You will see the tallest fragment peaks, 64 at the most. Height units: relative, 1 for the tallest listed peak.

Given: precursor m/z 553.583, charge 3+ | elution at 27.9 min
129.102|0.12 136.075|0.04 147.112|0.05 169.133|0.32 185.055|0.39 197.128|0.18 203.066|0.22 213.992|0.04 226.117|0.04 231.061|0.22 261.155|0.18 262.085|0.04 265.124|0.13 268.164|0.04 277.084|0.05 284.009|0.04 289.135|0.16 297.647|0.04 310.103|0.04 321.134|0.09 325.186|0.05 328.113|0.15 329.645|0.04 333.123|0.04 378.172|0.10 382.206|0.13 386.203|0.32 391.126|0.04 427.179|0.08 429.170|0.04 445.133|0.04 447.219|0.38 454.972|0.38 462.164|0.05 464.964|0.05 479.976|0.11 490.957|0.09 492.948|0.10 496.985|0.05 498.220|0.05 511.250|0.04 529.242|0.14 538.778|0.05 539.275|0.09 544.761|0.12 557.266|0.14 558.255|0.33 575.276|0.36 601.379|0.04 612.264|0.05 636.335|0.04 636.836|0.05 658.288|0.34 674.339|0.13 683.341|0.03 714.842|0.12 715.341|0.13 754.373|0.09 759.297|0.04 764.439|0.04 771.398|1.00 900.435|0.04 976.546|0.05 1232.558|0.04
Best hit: DDPVANM(ox)EPVQGENK (99%)
Mods: oxidation on M7
Elemental formula: C67H107N19O28S
Bonds covered: 12 of 14
Organism: Homo sapiens
Residues the ladder does not order: G12-E13
Assignments: 129.102 y1-H2O | 147.112 y1 | 169.133 int(PV-CO) | 197.128 int(PV) | 203.066 a2 | 231.061 b2 | 261.155 y2 | 262.085 int(NM(ox)) | 268.164 int(PVA) | 277.084 int(M(ox)E) | 310.103 b3-H2O | 325.186 int(PVQ) | 328.113 b3 | 333.123 int(ANM(ox)) | 382.206 int(PVAN) | 386.203 y7²⁺ | 391.126 int(NM(ox)E) | 427.179 b4 | 429.170 int(QGEN) | 447.219 y4 | 462.164 int(ANM(ox)E) | 498.220 b5 | 511.250 int(PVQGE) | 529.242 int(PVANM(ox)) | 557.266 y5-H2O | 558.255 y5-NH3 | 575.276 y5 | 612.264 b6 | 658.288 int(PVANM(ox)E) | 674.339 y6 | 714.842 y13²⁺ | 715.341 y13²⁺ M+1 | 754.373 y7-NH3 | 759.297 b7 | 771.398 y7 | 900.435 y8 | 1232.558 y11

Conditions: The sample comes from Homo sapiens. Peptides were generated by digestion with trypsin. These are HCD spectra.